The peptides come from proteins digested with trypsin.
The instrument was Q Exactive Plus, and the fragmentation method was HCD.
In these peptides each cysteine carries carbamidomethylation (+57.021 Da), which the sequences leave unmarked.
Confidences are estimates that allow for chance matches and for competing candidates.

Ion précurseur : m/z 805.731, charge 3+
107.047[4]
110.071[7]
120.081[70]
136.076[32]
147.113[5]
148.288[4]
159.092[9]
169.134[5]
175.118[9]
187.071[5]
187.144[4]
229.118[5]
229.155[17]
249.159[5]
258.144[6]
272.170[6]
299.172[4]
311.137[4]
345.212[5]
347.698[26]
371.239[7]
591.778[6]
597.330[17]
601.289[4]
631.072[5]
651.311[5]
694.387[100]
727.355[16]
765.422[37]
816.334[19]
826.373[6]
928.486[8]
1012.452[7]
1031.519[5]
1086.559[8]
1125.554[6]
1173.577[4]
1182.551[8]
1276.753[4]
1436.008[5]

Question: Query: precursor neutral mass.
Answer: Mass (neutral) 2414.171 Da, computed as (m/z − 1.00728) × 3.

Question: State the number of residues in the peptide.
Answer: Length: 22 residues.

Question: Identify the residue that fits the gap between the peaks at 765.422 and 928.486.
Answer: Observed 163.064, residue mass 163.063, matched to tyrosine (Y).

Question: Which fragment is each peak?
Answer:
175.118 y(1) +R
272.170 y(2) +P
371.239 y(3) +V
597.330 y(5) +PE
299.172 y(5)++
694.387 y(6) +P
347.698 y(6)++
765.422 y(7) +A
928.486 y(8) +Y
1086.559 y(10) +GT
229.118 b(2) +LN[Deamidated]
816.334 b(7)
1012.452 b(9) +PV
1125.554 b(10) +L
1182.551 b(11) +G
591.778 b(11)++
110.071 imm. H
120.081 imm. F
136.076 imm. Y

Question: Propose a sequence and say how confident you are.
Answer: LN[Deamidated]DGHFMPVLGFGTYAPPEVPR, 98%

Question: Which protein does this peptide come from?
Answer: Aldo-keto reductase family 1 member C3 (AKR1C3, P42330), residues 10 to 31 (other genes whose proteins hold it: 1).

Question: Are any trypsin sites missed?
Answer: No missed cleavages.